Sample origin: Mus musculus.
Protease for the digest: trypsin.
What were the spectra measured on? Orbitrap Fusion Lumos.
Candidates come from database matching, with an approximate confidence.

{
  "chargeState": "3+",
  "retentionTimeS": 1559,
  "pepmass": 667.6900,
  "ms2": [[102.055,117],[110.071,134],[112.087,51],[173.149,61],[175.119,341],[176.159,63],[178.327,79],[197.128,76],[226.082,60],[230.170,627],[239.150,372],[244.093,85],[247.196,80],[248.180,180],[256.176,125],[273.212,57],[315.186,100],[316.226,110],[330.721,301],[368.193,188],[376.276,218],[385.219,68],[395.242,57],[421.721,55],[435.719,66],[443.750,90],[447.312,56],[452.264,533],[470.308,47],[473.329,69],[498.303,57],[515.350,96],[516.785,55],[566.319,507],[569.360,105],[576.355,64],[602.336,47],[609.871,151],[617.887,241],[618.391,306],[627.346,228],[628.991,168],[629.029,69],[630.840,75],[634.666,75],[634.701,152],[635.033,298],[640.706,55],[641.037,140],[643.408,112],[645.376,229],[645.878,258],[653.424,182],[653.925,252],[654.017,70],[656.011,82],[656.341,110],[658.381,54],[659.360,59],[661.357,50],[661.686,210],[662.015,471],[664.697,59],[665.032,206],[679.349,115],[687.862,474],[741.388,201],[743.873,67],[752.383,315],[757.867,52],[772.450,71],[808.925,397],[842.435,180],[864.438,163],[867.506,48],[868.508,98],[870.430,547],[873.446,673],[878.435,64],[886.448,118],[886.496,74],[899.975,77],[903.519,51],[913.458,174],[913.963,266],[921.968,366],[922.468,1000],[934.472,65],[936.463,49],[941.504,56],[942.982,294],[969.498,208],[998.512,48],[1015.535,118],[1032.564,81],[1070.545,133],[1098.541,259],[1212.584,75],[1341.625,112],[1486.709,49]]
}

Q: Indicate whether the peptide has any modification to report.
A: Yes, report a TMT 6/10/11-plex tag on K13.

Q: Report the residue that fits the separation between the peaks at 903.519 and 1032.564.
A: Spacing 129.045 -> glutamate (E), residue mass 129.043.

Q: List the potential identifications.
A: VRELENEVENEQK[+229.1629]R, probability 0.99

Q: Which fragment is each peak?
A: 175.12 is y1; 330.72 is y3^2; 395.24 is y4^2; 903.52 is y5; 452.26 is y5^2; 1032.56 is y6; 516.79 is y6^2; 566.32 is y7^2; 630.84 is y8^2; 687.86 is y9^2; 752.38 is y10^2; 808.93 is y11^2; 873.45 is y12^2; 634.67 is y13^3; 256.18 is b2; 385.22 is b3; 498.30 is b4; 627.35 is b5; 741.39 is b6; 870.43 is b7; 435.72 is b7^2; 969.50 is b8; 1098.54 is b9; 1212.58 is b10; 1341.63 is b11; 515.35 is y2-NH3; 643.41 is y3-NH3; 772.45 is y4-NH3; 886.50 is y5-NH3; 443.75 is y5-NH3^2; 1015.54 is y6-NH3; 679.35 is y9-NH3^2; 743.87 is y10-NH3^2; 864.44 is y12-H2O^2; 942.98 is y13-NH3^2; 239.15 is b2-NH3; 368.19 is b3-NH3; 470.31 is a4; 842.44 is a7; 941.50 is a8; 1070.55 is a9; 661.69 is precursor-H2O^3; 662.02 is precursor-NH3^3; 226.08 is int(EN-H2O); 244.09 is int(EN); 102.06 is Imm-E; 112.09 is Imm-R-NH3; 230.17 is intact tag